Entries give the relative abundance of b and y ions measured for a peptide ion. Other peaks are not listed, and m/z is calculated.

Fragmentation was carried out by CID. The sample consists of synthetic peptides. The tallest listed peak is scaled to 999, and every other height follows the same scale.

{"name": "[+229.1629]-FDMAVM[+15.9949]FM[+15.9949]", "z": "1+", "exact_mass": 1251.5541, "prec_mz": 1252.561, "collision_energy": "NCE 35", "data": [[377.239, 57, "b1"], [460.157, 38, "y3"], [492.266, 679, "b2"], [559.225, 19, "y4"], [623.306, 320, "b3"], [694.343, 659, "b4"], [761.303, 38, "y6"], [793.412, 999, "b5"], [876.330, 302, "y7"], [940.447, 434, "b6"], [1087.515, 320, "b7"]]}

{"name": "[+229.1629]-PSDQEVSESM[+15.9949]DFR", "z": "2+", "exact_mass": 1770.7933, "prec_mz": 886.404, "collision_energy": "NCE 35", "data": [[322.187, 999, "y2"], [529.282, 899, "b3"], [657.341, 100, "b4"], [671.282, 200, "y5"], [786.383, 500, "b5"], [972.484, 100, "b7"], [986.425, 100, "y8"], [1101.526, 400, "b8"], [1243.526, 599, "y10"], [1450.620, 899, "b11"], [1597.689, 100, "b12"]]}

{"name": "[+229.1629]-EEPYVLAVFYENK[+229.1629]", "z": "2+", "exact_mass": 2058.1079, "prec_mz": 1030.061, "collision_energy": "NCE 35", "data": [[359.213, 250, "b1"], [376.276, 100, "y1"], [488.255, 729, "b2"], [490.319, 320, "y2"], [585.308, 70, "b3"], [619.361, 210, "y3"], [748.371, 480, "b4"], [782.425, 490, "y4"], [847.440, 829, "b5"], [929.493, 999, "y5"], [960.524, 769, "b6"], [1031.561, 250, "b7"], [1099.599, 719, "y7"], [1130.630, 569, "b8"], [1212.683, 739, "y8"], [1277.698, 260, "b9"], [1311.751, 200, "y9"], [1440.761, 90, "b10"], [1474.814, 50, "y10"], [1569.804, 140, "b11"], [1571.867, 889, "y11"], [1683.847, 90, "b12"], [1700.910, 150, "y12"]]}